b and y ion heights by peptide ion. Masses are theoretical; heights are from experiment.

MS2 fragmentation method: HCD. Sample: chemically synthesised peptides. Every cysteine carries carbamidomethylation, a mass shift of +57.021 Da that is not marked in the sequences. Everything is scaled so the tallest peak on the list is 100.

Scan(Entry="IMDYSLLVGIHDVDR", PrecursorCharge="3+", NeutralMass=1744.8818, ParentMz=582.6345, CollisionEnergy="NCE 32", mz_values=[175.119, 245.132, 290.146, 321.154, 360.159, 377.696, 389.214, 406.206, 455.741, 504.241, 512.283, 568.825, 610.254, 612.341, 641.300, 693.872, 751.386, 754.384, 811.406, 816.906, 910.474, 1023.558, 1136.642, 1223.674], intensity_values=[27, 19, 3, 11, 20, 4, 14, 11, 23, 16, 17, 11, 4, 15, 37, 12, 22, 8, 100, 13, 68, 32, 7, 10], ion=["y1", "b2", "y2", "y5(2+)", "b3", "y6(2+)", "y3", "y7(2+)", "y8(2+)", "y4", "y9(2+)", "y10(2+)", "b5", "y11(2+)", "y5", "y12(2+)", "y13(2+)", "y6", "y7", "y14(2+)", "y8", "y9", "y10", "y11"])

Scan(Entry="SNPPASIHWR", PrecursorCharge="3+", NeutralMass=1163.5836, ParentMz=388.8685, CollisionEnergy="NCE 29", mz_values=[175.119, 202.082, 249.632, 306.174, 349.690, 361.198, 385.209, 433.735, 482.262, 498.257, 611.341, 698.373, 769.410, 866.463], intensity_values=[18, 34, 9, 2, 7, 25, 14, 100, 57, 31, 9, 49, 48, 62], ion=["y1", "b2", "y3(2+)", "y4(2+)", "y5(2+)", "y2", "y6(2+)", "y7(2+)", "y8(2+)", "y3", "y4", "y5", "y6", "y7"])

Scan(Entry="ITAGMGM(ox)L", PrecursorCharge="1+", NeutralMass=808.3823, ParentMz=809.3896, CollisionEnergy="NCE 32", mz_values=[132.102, 215.139, 279.137, 336.159, 343.198, 467.199, 524.221, 531.260, 595.258, 696.305], intensity_values=[3, 25, 39, 100, 32, 15, 19, 29, 22, 7], ion=["y1", "b2", "y2", "y3", "b4", "y4", "y5", "b6", "y6", "y7"])

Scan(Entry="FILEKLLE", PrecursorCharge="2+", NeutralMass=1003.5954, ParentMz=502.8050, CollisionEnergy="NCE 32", mz_values=[148.060, 261.160, 374.244, 502.324, 631.366, 744.465, 857.549], intensity_values=[20, 37, 6, 25, 25, 100, 9], ion=["y1", "b2", "b3", "y4", "y5", "b6", "b7"])

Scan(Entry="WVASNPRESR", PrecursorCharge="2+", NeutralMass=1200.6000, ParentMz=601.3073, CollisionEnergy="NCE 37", mz_values=[175.119, 262.151, 286.155, 322.677, 357.192, 391.194, 423.215, 458.733, 508.268, 644.347, 758.390, 811.421, 845.422, 916.460, 940.464, 1027.496], intensity_values=[50, 100, 43, 15, 9, 9, 9, 18, 27, 10, 5, 15, 15, 35, 30, 8], ion=["y1", "y2", "b2", "y5(2+)", "b3", "y3", "y7(2+)", "y8(2+)", "y9(2+)", "y5", "y6", "b7", "y7", "y8", "b8", "b9"])

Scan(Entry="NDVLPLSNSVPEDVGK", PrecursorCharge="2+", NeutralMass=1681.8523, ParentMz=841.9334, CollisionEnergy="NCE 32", mz_values=[147.113, 204.134, 230.077, 303.203, 329.146, 418.230, 442.230, 539.282, 621.322, 644.325, 677.864, 743.393, 830.425, 944.468, 1031.500, 1144.584, 1241.637, 1354.721], intensity_values=[1, 6, 45, 6, 100, 4, 6, 1, 14, 72, 4, 4, 4, 4, 11, 3, 36, 4], ion=["y1", "y2", "b2", "y3", "b3", "y4", "b4", "b5", "y12(2+)", "y6", "y13(2+)", "y7", "y8", "y9", "y10", "y11", "y12", "y13"])

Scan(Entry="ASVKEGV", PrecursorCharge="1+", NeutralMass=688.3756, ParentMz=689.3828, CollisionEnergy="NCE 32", mz_values=[118.086, 159.076, 258.145, 304.150, 386.240, 432.245, 515.282, 531.314, 572.304, 618.346], intensity_values=[2, 7, 12, 4, 30, 98, 100, 22, 23, 7], ion=["y1", "b2", "b3", "y3", "b4", "y4", "b5", "y5", "b6", "y6"])

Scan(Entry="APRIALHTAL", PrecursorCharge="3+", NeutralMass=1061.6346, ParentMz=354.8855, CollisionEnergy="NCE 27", mz_values=[132.102, 203.139, 219.645, 255.163, 304.187, 325.198, 380.235, 430.759, 438.282, 441.246, 447.780, 466.277, 496.306, 509.319, 554.330, 622.404, 625.367, 759.462], intensity_values=[39, 12, 2, 2, 7, 8, 69, 100, 14, 8, 5, 17, 58, 10, 3, 64, 2, 3], ion=["y1", "y2", "b4(2+)", "b5(2+)", "y3", "b3", "b7(2+)", "b8(2+)", "b4", "y4", "y8(2+)", "b9(2+)", "y9(2+)", "b5", "y5", "b6", "y6", "b7"])

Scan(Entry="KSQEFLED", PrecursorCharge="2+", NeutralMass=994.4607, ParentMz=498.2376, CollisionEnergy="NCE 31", mz_values=[134.045, 216.134, 263.087, 310.656, 344.193, 367.198, 376.171, 473.235, 620.304, 733.388, 862.430], intensity_values=[100, 5, 24, 5, 6, 1, 5, 32, 86, 90, 28], ion=["y1", "b2", "y2", "b5(2+)", "b3", "b6(2+)", "y3", "b4", "b5", "b6", "b7"])

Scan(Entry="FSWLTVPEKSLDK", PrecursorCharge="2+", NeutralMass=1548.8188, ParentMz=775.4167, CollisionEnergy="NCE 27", mz_values=[147.113, 235.108, 262.140, 375.224, 408.727, 421.187, 462.256, 508.785, 534.271, 565.327, 590.351, 635.319, 658.366, 701.882, 719.393, 734.387, 816.446, 915.515, 1016.562, 1129.646, 1288.694, 1315.726, 1403.721], intensity_values=[7, 5, 6, 2, 1, 24, 6, 1, 8, 6, 6, 6, 31, 14, 2, 4, 100, 25, 56, 20, 2, 4, 3], ion=["y1", "b2", "y2", "y3", "y7(2+)", "b3", "y4", "y9(2+)", "b4", "y10(2+)", "y5", "b5", "y11(2+)", "y12(2+)", "y6", "b6", "y7", "y8", "y9", "y10", "b11", "y11", "b12"])

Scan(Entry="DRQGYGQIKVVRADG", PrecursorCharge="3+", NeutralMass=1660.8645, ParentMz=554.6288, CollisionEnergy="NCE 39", mz_values=[191.066, 272.135, 310.643, 339.154, 372.722, 400.194, 418.204, 457.215, 517.273, 521.804, 573.307, 616.341, 620.279, 631.846, 677.300, 744.436, 805.359, 857.520, 918.443, 1046.538], intensity_values=[3, 8, 1, 3, 10, 3, 9, 15, 43, 2, 4, 100, 25, 2, 34, 76, 54, 16, 9, 2], ion=["y2", "b2", "b5(2+)", "b6(2+)", "y7(2+)", "b3", "y4", "b4", "y5", "y10(2+)", "b10(2+)", "y6", "b5", "y12(2+)", "b6", "y7", "b7", "y8", "b8", "b9"])

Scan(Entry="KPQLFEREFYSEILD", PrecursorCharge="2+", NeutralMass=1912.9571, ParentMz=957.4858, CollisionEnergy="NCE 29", mz_values=[226.155, 247.129, 354.214, 360.213, 467.298, 588.314, 614.366, 669.846, 713.362, 743.409, 777.883, 834.425, 890.967, 893.438, 899.510, 1028.552, 1171.563, 1175.621, 1300.606, 1338.684, 1447.674, 1554.759], intensity_values=[11, 11, 4, 2, 4, 4, 1, 10, 9, 2, 100, 80, 41, 2, 1, 1, 2, 2, 1, 2, 2, 2], ion=["b2", "y2", "b3", "y3", "b4", "b9(2+)", "b5", "b10(2+)", "b11(2+)", "b6", "b12(2+)", "b13(2+)", "b14(2+)", "y14(2+)", "b7", "b8", "y9", "b9", "y10", "b10", "y11", "b12"])

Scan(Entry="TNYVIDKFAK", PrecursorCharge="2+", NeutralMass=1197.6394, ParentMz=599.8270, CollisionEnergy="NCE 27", mz_values=[147.113, 216.098, 218.150, 365.218, 379.161, 410.750, 478.230, 491.256, 492.282, 493.313, 549.303, 591.314, 608.340, 706.341, 721.424, 820.493, 834.436, 981.504, 983.556, 1052.541, 1097.599], intensity_values=[16, 100, 9, 11, 63, 1, 20, 3, 34, 23, 23, 53, 25, 5, 80, 70, 2, 5, 70, 9, 2], ion=["y1", "b2", "y2", "y3", "b3", "y7(2+)", "b4", "b8(2+)", "y8(2+)", "y4", "y9(2+)", "b5", "y5", "b6", "y6", "y7", "b7", "b8", "y8", "b9", "y9"])

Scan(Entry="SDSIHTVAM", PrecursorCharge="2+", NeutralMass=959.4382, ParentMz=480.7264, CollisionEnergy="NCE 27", mz_values=[150.058, 203.066, 221.095, 290.098, 321.148, 370.682, 540.241, 558.270, 641.289, 671.354, 740.357, 758.387, 811.394, 873.413], intensity_values=[100, 22, 44, 5, 5, 6, 12, 6, 18, 4, 32, 16, 53, 2], ion=["y1", "b2", "y2", "b3", "b6(2+)", "b7(2+)", "b5", "y5", "b6", "y6", "b7", "y7", "b8", "y8"])